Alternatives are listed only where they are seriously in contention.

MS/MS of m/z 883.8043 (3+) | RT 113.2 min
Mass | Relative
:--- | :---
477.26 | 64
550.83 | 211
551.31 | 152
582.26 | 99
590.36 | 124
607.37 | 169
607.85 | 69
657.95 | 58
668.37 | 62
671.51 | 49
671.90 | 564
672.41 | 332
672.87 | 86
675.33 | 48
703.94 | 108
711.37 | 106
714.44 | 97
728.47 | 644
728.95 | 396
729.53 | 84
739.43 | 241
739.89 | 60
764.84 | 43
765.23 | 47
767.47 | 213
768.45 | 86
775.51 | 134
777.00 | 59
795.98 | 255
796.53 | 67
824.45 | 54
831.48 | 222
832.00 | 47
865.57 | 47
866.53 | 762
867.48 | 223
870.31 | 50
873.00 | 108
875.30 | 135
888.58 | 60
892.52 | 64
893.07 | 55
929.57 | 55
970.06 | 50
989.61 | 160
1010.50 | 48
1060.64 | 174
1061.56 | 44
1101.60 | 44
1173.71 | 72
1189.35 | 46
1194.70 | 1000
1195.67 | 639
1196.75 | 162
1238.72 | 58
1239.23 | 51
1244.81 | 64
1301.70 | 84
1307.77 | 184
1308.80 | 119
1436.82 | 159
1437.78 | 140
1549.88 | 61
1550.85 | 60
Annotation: 711.37 is y6, 824.45 is y7 +L, 1010.50 is y8 +W, 1194.70 is y10 +PS, 1307.77 is y11 +L, 1436.82 is y12 +E, 1549.88 is y13 +L, 775.51 is y13++, 892.52 is y15++ +PH, 668.37 is b3 +[TMTpro]-SEF, 767.47 is b4 +V, 866.53 is b5 +V, 550.83 is b7++ +PH, 607.37 is b8++ +L, 671.90 is b9++ +E, 728.47 is b10++ +L, 777.00 is b11++ +P, 970.06 is b14++ +SWL, 768.45 is b4 M+1, 867.48 is b5 M+1, 1195.67 is y10 M+1, 1308.80 is y11 M+1, 1437.78 is y12 M+1, 1550.85 is y13 M+1
Assignment: [TMTpro]-SEFVVPHLELPSWLTTGNYR (very high, 99%)
Molecular formula: C117[13C]7H186N28[15N]2O34 | Explained intensity: 58% | Cleavages seen: 11 of 19 | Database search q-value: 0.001 | Neutral mass: 2648.391 Da | Order taken from the database: S1-F3, P6-H7, T15-R20

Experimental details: This one is from Macaca mulatta. Adult male rhesus macaques consumed daily THC edibles with stepwise dose increases, then stopped THC; each animal served as its own control. Seminal fluid was sampled before THC, at moderate and heavy THC doses, and after discontinuation, and compared by TMT quantitative proteomics. Peptides were produced with trypsin as the protease. Mass spectrometer used: Orbitrap Fusion. Fragment m/z values are accurate only to about 0.5.